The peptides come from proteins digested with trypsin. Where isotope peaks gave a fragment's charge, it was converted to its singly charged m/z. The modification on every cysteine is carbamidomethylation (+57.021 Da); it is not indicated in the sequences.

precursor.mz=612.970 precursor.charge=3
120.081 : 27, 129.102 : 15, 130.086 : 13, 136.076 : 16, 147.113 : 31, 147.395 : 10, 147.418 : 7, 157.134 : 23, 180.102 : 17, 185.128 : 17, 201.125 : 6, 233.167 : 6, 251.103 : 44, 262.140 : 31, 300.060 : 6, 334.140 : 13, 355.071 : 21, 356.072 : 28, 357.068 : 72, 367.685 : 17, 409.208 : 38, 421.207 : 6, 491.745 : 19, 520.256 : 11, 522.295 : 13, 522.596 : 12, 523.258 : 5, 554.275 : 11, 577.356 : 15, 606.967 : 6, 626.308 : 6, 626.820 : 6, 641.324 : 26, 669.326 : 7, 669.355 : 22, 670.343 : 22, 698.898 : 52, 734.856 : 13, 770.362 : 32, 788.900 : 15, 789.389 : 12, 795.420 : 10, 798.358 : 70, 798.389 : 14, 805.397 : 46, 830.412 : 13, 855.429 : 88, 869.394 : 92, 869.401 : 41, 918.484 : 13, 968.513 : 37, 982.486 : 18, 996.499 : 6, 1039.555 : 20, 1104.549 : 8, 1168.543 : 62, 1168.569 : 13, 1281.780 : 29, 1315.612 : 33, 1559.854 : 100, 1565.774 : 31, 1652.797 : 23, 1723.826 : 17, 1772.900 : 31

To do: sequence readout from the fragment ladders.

Taking the precursor at m/z 612.970 with its charge of 3+, we get a neutral mass of 1835.888 Da.

y-ion series, C-terminus onward, starting at 19.018 (water plus a proton):
y1 147.113: +128.095 = K
y2 262.140: +115.027 = D
y3 409.208: +147.068 = F
y4 522.295: +113.087 = L/I
y5 669.355: +147.060 = F
y? 855.429: +186.074 = a gap that could be W, or A + D, or E + G
y? 968.513: +113.084 = L/I
y? 1039.555: +71.042 = A
y? 1723.826: +684.271 = a stretch of undetermined residues
MH+ - last y ion: 113.07 = L/I

b ions read from the N-terminal end; the starting point is a proton (1.007):
b? 669.326: +668.319 = a stretch of undetermined residues
b? 798.358: +129.032 = E
b? 869.394: +71.036 = A
b? 982.486: +113.092 = L/I
b? 1168.543: +186.057 = a gap that could be A + D, or E + G
b? 1315.612: +147.069 = F

Across the two ladders, b 669.326 to the complement of y 1723.826: 555.25 = a stretch of undetermined residues

What the steps support is L[gap 555.25]EAL[gap 186.057]FLFDK; they leave the rest open. L stands for leucine or isoleucine, which have the same mass.

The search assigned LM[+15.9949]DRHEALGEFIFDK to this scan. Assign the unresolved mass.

555.25 Da is M[+15.9949]DRH, whose residues add up to 555.222.
186.057 Da is GE, whose residues add up to 186.064.
The peptide's calculated mass is 1835.888 Da.

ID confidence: 0.99
What each peak is: Imm-F (120.081) | y1-H2O (129.102) | y1-NH3 (130.086) | y1 (147.113) | AL-CO internal (157.134) | AL internal (185.128) | y2 (262.140) | GEF internal (334.140) | y3 (409.208) | b8^2 (491.745) | b9^2 (520.256) | y4 (522.295) | FIFD internal (523.258) | precursor-H2O^3 (606.967) | a5 (641.324) | b5 (669.326) | y5 (669.355) | a6 (770.362) | y13^2 (788.900) | b6 (798.358) | b7-CH4SO (805.397) | y7 (855.429) | b7 (869.394) | b8-CH4SO (918.484) | y8 (968.513) | b8 (982.486) | y9 (1039.555) | b10-CH4SO (1104.549) | b10 (1168.543) | b11 (1315.612) | y14 (1723.826)